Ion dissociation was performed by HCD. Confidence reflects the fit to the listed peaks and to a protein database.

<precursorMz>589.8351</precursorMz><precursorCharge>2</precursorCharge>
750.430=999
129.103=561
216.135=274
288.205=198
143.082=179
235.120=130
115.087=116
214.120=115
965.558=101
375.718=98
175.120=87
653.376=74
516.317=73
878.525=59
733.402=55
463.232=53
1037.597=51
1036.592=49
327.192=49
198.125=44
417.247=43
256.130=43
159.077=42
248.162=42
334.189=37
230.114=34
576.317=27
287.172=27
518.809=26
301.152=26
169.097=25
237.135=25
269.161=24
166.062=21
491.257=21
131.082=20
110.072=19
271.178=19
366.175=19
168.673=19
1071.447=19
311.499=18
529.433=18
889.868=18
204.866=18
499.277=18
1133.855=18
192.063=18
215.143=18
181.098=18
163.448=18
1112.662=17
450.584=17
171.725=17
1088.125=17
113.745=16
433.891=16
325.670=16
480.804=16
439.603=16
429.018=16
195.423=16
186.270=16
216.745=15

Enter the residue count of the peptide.
The peptide is 11 residues long.

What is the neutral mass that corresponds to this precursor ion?
With 1.00728 as the proton mass, (m/z − 1.00728) × 2 = 1177.656 Da.

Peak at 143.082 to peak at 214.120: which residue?
The step is 71.038; alanine (A) has residue mass 71.037 and matches it.

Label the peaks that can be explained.
  175.120 y1 +R
  288.205 y2 +I
  417.247 y3 +E
  516.317 y4 +V
  653.376 y5 +H
  327.192 y5 2+
  750.430 y6 +P
  375.718 y6 2+
  878.525 y7 +K
  965.558 y8 +S
  1036.592 y9 +A
  143.082 b2 +AA
  214.120 b3 +A
  301.152 b4 +S
  271.178 y2-NH3
  733.402 y6-NH3
  115.087 a2
  131.082 internal AS-CO
  159.077 internal AS
  198.125 internal SK-H2O
  216.135 internal SK
  230.114 internal AAS
  235.120 internal PH
  237.135 internal HV
  269.161 internal ASK-H2O
  287.172 internal ASK
  334.189 internal PHV
  463.232 internal PHVE
  576.317 internal PHVEI
  110.072 immonium H
  1037.597 y9 13C

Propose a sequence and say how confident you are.
AAASKPHVEIR (high)

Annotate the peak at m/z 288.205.
The peak at m/z 288.205 comes from y2, that is, the last 2 residues (IR), charge 1+.

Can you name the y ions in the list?
y1, y2, y3, y4, y5, y6, y7, y8 and y9.

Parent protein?
Cellular retinoic acid-binding protein 1 (CRABP1, P29762), residues 35 to 45.

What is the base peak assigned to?
The m/z 750.430 peak is y6, meaning the last 6 residues (PHVEIR), charge 1+.